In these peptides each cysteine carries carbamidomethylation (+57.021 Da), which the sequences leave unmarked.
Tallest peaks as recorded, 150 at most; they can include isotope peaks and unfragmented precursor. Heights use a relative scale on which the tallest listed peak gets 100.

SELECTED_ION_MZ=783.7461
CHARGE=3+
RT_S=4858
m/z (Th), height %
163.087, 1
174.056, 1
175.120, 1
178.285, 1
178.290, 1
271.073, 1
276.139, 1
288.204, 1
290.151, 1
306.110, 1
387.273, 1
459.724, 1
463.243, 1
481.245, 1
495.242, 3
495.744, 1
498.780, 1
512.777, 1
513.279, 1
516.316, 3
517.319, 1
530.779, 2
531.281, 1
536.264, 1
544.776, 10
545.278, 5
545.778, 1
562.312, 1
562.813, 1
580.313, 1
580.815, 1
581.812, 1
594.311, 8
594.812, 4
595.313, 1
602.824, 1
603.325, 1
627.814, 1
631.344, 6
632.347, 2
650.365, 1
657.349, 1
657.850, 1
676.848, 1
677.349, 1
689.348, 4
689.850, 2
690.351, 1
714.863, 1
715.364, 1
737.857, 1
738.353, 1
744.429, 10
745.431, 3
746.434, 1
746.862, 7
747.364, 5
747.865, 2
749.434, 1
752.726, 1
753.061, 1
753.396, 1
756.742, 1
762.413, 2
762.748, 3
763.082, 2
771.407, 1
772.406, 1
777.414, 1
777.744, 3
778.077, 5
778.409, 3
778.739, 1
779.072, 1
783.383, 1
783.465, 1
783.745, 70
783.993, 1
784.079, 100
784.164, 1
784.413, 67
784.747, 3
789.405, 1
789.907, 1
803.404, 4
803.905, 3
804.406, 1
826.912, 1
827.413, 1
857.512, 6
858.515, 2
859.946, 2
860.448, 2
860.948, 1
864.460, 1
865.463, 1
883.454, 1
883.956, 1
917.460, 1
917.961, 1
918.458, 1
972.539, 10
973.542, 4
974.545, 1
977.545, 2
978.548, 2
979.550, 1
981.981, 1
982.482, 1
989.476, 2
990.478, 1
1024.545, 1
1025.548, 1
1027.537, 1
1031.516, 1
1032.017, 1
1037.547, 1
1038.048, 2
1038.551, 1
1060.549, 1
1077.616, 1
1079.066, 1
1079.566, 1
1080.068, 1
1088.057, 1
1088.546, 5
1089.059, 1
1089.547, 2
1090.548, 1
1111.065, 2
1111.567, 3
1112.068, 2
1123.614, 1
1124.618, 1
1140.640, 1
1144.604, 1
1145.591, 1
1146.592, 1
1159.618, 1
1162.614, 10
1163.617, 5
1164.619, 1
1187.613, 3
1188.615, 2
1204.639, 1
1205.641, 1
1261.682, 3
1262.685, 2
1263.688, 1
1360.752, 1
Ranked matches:
1. KM[Oxidation]VEREEAVVW[Trp->Kynurenin]DILDEVIR [90%]
Calculated mass: 2348.2046 Da
Matched intensity: 92%
Bond coverage: 14 of 18
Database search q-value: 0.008
Organism: Escherichia coli
Precursor neutral mass: 2348.216 Da
Peak labels: 175.120 = y1, 276.139 = b2, 288.204 = y2, 290.151 = internal VW[Trp->Kynurenin], 306.110 = internal W[Trp->Kynurenin]D, 387.273 = y3, 459.724 = b7^2+, 495.242 = b8^2+, 495.744 = b8^2+ M+1, 516.316 = y4, 517.319 = y4 M+1, 536.264 = b9-NH3^2+, 544.776 = b9^2+, 545.278 = b9^2+ M+1, 545.778 = b9^2+ M+2, 581.812 = y9^2+, 594.311 = b10^2+, 594.812 = b10^2+ M+1, 595.313 = b10^2+ M+2, 631.344 = y5, 632.347 = y5 M+1, 689.348 = b11^2+, 689.850 = b11^2+ M+1, 690.351 = b11^2+ M+2, 737.857 = b12-H2O^2+, 738.353 = b12-H2O^2+ M+1, 744.429 = y6, 745.431 = y6 M+1, 746.434 = y6 M+2, 746.862 = b12^2+, 747.364 = b12^2+ M+1, 747.865 = b12^2+ M+2, 762.413 = precursor-CH4SO^3+, 762.748 = precursor-CH4SO^3+ M+1, 763.082 = precursor-CH4SO^3+ M+2, 777.744 = precursor-H2O^3+, 778.077 = precursor-NH3^3+, 778.409 = precursor-NH3^3+ M+1, 778.739 = precursor-NH3^3+ M+2, 779.072 = precursor-NH3^3+ M+3, 783.745 = precursor^3+, 784.079 = precursor^3+ M+1, 784.413 = precursor^3+ M+2, 784.747 = precursor^3+ M+3, 803.404 = b13^2+, 803.905 = b13^2+ M+1, 804.406 = b13^2+ M+2, 857.512 = y7, 858.515 = y7 M+1, 859.946 = b14^2+, 860.448 = b14^2+ M+1, 860.948 = b14^2+ M+2, 917.460 = b15^2+, 917.961 = b15^2+ M+1, 918.458 = b15^2+ M+2, 972.539 = y8, 973.542 = y8 M+1, 974.545 = y8 M+2, 981.981 = b16^2+, 982.482 = b16^2+ M+1, 989.476 = b8, 990.478 = b8 M+1, 1024.545 = b9-CH4SO, 1025.548 = b9-CH4SO M+1, 1031.516 = b17^2+, 1032.017 = b17^2+ M+1, 1037.547 = y17^2+, 1038.048 = y17^2+ M+1, 1038.551 = y17^2+ M+2, 1060.549 = a9, 1079.066 = y18-CH4SO^2+, 1079.566 = y18-CH4SO^2+ M+1, 1080.068 = y18-CH4SO^2+ M+2, 1088.057 = b18^2+, 1088.546 = b9, 1089.547 = b9 M+1, 1090.548 = b9 M+2, 1111.065 = y18^2+, 1111.567 = y18^2+ M+1, 1112.068 = y18^2+ M+2, 1123.614 = b10-CH4SO, 1124.618 = b10-CH4SO M+1, 1144.604 = y9-H2O, 1145.591 = y9-NH3, 1146.592 = y9-NH3 M+1, 1159.618 = a10, 1162.614 = y9, 1163.617 = y9 M+1, 1164.619 = y9 M+2, 1187.613 = b10, 1188.615 = b10 M+1, 1261.682 = y10, 1262.685 = y10 M+1, 1263.688 = y10 M+2, 1360.752 = y11

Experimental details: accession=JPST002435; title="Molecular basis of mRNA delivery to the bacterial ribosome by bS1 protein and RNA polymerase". Organism(s): Escherichia coli. Experimental condition: fraction: peptide SEC fraction 8. Cleaved with trypsin. Data were collected with HCD fragmentation on Orbitrap Fusion Lumos.